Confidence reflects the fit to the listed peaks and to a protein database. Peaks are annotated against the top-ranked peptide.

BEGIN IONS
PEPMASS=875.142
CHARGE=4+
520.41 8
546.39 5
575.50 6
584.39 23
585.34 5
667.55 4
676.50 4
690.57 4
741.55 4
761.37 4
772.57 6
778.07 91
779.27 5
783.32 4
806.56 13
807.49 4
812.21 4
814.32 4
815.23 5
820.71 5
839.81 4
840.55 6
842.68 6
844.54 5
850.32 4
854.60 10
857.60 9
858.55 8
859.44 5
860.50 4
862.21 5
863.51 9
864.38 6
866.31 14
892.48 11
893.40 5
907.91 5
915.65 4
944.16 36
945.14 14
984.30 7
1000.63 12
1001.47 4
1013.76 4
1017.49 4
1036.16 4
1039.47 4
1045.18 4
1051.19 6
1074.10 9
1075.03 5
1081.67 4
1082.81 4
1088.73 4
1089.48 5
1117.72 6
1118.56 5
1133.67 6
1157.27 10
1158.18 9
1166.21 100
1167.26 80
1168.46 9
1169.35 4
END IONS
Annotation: y21^2 = 1166.21, y21^3 = 778.07, y17^2 = 944.16, b9^2 = 584.39, b13^2 = 806.56, y18^2 = 1000.63, b7 = 892.48, y21-H2O^2 = 1157.27, y19^2 = 1074.10, b7 iso1 = 893.40, y16^2 = 915.65, b8 = 1039.47, b6 = 761.37
Putative peptide: FRC(+57.02)PEAMFQPSFLGMESSGIHETSYNSIM(+15.99)K
ID confidence: medium
Close rivals: FRC(+57.02)PEAMFQPSFLGM(+15.99)ESSGIHETSYNSIMK - very low
Observed mass: 3496.539 Da

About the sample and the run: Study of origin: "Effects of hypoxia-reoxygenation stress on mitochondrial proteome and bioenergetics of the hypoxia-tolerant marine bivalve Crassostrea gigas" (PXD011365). Organism(s): Magallana gigas. Sample conditions: material: gill mitochondria; extract: phosphoprotein-enriched mitochondrial proteins. The protease used was trypsin. The fragment scans are low resolution (about ±0.5 m/z).